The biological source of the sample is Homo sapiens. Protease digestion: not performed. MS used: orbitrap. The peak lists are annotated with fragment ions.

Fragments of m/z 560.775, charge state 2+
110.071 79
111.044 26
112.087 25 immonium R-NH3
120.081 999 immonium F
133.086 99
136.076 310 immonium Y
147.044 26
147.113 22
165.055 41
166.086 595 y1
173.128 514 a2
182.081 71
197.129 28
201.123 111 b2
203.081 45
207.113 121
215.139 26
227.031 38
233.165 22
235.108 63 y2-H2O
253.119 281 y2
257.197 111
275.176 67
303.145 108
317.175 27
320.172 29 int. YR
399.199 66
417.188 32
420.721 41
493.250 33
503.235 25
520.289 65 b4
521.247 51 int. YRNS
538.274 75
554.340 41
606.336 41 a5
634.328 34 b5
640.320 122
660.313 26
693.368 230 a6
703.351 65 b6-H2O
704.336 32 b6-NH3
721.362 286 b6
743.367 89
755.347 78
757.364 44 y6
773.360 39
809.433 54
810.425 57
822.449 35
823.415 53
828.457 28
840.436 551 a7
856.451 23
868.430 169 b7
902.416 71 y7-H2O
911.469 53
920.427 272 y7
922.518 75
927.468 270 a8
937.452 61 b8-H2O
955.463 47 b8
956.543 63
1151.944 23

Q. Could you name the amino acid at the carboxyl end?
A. Phenylalanine [F].

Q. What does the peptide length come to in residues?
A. Its length is 9 residues.

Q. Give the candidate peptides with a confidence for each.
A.
* SLYRNSFSF (0.99)